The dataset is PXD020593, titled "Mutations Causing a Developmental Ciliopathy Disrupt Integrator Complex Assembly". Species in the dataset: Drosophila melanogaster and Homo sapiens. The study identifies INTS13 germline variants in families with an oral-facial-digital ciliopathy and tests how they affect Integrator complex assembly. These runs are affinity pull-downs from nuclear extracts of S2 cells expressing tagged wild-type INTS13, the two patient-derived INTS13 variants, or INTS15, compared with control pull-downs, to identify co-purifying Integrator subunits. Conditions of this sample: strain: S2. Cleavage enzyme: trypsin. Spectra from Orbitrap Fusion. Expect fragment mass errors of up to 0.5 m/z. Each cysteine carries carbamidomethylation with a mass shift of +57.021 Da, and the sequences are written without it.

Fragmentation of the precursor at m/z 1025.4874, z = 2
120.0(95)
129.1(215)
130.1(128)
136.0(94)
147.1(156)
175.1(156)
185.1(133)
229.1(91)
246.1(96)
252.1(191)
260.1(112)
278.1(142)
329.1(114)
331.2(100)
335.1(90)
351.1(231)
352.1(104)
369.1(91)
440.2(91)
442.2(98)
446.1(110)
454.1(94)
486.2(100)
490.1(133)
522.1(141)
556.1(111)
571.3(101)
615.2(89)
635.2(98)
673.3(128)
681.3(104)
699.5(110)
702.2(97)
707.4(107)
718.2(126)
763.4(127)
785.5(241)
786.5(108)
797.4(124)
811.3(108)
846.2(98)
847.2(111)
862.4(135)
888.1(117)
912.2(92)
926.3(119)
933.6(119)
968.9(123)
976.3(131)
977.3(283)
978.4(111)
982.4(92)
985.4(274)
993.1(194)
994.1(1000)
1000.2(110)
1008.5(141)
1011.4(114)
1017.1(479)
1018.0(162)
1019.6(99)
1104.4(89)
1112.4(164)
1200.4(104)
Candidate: NYGFVHLDCVGDVQDAIK (99%)
Modified residues: only the fixed ones
Chemical formula: C90H136N24O29S
Error: -1.1 ppm
Explained intensity: 17%
Backbone bonds with an ion: 8 of 17
Species: Drosophila melanogaster
Measured neutral mass: 2048.960 Da
Residues whose order the peaks leave open: N1-Y2, F4-H6, L7-D8, C9-D12, V13-Q14, A16-I17
Matched peaks:
120.0(95) = Imm-F
129.1(215) = y1-H2O
130.1(128) = unassigned
136.0(94) = Imm-Y
147.1(156) = y1
175.1(156) = unassigned
185.1(133) = unassigned
229.1(91) = unassigned
246.1(96) = unassigned
252.1(191) = unassigned
260.1(112) = y2 or b2-H2O
278.1(142) = b2
329.1(114) = unassigned
331.2(100) = y3
335.1(90) = b3
351.1(231) = unassigned
352.1(104) = unassigned
369.1(91) = unassigned
440.2(91) = unassigned
442.2(98) = unassigned
446.1(110) = y4
454.1(94) = a4
486.2(100) = unassigned
490.1(133) = unassigned
522.1(141) = unassigned
556.1(111) = unassigned
571.3(101) = unassigned
615.2(89) = unassigned
635.2(98) = unassigned
673.3(128) = y6
681.3(104) = unassigned
699.5(110) = unassigned
702.2(97) = unassigned
707.4(107) = unassigned
718.2(126) = b6
763.4(127) = unassigned
785.5(241) = unassigned
786.5(108) = unassigned
797.4(124) = unassigned
811.3(108) = unassigned
846.2(98) = unassigned
847.2(111) = unassigned
862.4(135) = unassigned
888.1(117) = unassigned
912.2(92) = unassigned
926.3(119) = unassigned
933.6(119) = unassigned
968.9(123) = unassigned
976.3(131) = unassigned
977.3(283) = unassigned
978.4(111) = unassigned
982.4(92) = unassigned
985.4(274) = unassigned
993.1(194) = unassigned
994.1(1000) = unassigned
1000.2(110) = unassigned
1008.5(141) = unassigned
1011.4(114) = unassigned
1017.1(479) = unassigned
1018.0(162) = unassigned
1019.6(99) = unassigned
1104.4(89) = y10
1112.4(164) = unassigned
1200.4(104) = unassigned